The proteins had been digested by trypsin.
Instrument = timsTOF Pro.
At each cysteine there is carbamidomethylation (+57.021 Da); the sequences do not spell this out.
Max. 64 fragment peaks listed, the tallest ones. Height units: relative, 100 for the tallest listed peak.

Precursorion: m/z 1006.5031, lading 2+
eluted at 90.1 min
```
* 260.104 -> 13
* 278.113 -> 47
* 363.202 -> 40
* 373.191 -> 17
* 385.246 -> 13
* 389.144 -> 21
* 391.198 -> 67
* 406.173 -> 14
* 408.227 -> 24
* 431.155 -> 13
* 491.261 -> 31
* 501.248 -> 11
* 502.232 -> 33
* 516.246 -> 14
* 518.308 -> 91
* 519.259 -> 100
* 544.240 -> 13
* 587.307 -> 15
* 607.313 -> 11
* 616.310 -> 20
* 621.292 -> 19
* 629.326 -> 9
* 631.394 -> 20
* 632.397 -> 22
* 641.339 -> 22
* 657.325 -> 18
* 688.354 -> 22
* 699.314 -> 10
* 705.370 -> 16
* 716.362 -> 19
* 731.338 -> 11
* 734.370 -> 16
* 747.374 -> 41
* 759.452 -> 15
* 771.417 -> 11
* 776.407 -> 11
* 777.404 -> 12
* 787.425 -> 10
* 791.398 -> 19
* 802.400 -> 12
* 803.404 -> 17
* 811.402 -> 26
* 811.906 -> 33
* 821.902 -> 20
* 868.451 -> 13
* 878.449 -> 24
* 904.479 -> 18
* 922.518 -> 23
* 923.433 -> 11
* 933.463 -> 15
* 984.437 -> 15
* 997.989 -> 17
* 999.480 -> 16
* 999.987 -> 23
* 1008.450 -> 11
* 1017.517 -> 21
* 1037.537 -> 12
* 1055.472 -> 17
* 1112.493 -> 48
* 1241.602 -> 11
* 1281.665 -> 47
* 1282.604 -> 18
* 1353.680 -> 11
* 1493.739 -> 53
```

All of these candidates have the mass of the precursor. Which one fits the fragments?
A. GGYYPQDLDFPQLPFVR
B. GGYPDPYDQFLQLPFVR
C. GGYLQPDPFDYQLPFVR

The answer is GGYLQPDPFDYQLPFVR, option C. Matched fragment ions of the b and y series: 4 for A, 4 for B and 15 for C.

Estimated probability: 99%
Assignments:
m/z 519.26: b5
m/z 518.31: y4
m/z 391.20: b4
m/z 1493.74: y12
m/z 1281.67: y10
m/z 278.11: b3
m/z 747.37: y12^2
m/z 363.20: a4
m/z 811.91: y13^2 13C
m/z 502.23: b5-NH3
m/z 491.26: a5
m/z 811.40: y13^2
m/z 922.52: y7
m/z 641.34: y10^2
m/z 631.39: y5
m/z 616.31: b6
m/z 373.19: b4-H2O
m/z 997.99: parent-NH3^2
m/z 759.45: y6
m/z 260.10: b3-H2O
m/z 802.40: y13-H2O^2
m/z 1037.54: y8
m/z 501.25: b5-H2O
m/z 731.34: b7
Another precursor seems to contribute: WEDLILYATEAGFTQPR (2+), giving b3 431.16, b4 544.24, b5 657.33, y6 705.37, y7 776.41, y12 1353.68